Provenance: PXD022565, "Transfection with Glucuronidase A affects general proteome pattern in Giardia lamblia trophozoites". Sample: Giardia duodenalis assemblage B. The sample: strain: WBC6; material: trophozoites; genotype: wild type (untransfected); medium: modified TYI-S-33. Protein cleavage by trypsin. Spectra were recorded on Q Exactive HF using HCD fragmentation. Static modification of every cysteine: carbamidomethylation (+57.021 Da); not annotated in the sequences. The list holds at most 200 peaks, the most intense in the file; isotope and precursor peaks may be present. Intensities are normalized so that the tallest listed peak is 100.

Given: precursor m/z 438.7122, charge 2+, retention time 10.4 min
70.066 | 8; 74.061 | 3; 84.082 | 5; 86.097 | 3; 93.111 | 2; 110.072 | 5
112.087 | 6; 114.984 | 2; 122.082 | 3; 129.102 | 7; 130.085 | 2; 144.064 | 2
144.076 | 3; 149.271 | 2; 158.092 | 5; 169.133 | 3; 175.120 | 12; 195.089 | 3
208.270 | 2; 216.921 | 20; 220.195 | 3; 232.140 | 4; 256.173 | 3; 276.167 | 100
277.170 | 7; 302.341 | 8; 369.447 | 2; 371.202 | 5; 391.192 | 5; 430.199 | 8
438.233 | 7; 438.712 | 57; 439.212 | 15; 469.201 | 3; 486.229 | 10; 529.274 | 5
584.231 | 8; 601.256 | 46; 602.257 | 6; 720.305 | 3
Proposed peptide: RVDDDTR [very high]
Chemical formula: C33H57N13O15
Precursor error: +0.2 ppm
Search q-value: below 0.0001
Measured neutral mass: 875.410 Da
Peaks accounted for: y2 276.167, parent^2+ 438.712, b5 601.256, parent^2+ isotope 439.212, y1 175.120, b4 486.229, b5-17 584.231, parent-17^2+ 430.199, y2 isotope 277.170, R-17 immonium 112.087, b5 isotope 602.257, y3 391.192, b3 371.202, y1-17 158.092, T immonium 74.061, b2 256.173, b4-17 469.201